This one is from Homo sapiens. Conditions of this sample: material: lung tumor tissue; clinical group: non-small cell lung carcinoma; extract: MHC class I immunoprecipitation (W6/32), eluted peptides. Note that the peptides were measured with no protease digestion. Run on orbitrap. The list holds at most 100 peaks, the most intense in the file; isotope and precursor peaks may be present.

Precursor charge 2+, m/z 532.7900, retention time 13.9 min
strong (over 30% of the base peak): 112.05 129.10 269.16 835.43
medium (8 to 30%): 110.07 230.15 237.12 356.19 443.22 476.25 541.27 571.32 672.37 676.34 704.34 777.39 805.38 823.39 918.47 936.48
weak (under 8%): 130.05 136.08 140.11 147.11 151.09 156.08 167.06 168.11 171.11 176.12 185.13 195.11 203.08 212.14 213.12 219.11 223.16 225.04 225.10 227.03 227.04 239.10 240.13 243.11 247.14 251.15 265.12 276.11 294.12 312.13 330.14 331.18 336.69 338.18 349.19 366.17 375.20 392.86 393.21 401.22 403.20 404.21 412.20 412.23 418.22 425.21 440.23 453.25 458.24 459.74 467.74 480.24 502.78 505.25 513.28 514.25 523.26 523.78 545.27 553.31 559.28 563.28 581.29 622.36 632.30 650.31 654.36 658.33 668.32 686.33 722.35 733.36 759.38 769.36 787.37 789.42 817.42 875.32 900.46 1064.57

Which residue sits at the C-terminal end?
That is leucine or isoleucine (L/I).

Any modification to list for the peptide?
Negative.

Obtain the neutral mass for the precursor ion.
Neutral mass = 2 × (m/z − 1.00728) = 1063.565 Da.

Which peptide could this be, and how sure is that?
KTYTKSSHL 99%

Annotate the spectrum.
y2 = 269.16, y7 = 835.43, y8 = 936.48, y6 = 672.37, H immonium = 110.07, y4 = 443.22, y5 = 571.32, b2 = 230.15, y3 = 356.19, b4-H2O = 476.25, y8-H2O = 918.47, y7-H2O = 817.42, Y immonium = 136.08, KSSH internal = 440.23, SSH internal = 312.13, b2-H2O = 212.14, p = 1064.57, b8-H2O^2 = 458.24, y6-H2O = 654.36, b2-NH3 = 213.12, y2-H2O = 251.15, SSH-H2O internal = 294.12, y5-H2O = 553.31, y4-H2O = 425.21, y6^2 = 336.69, YTKS internal = 480.24, TYT internal = 366.17, p-H2O^2 = 523.78, y7^2 = 418.22, y3-H2O = 338.18, b3 = 393.21, b3-H2O = 375.20, b5 = 622.36, TKSS internal = 404.21, y8-H2O^2 = 459.74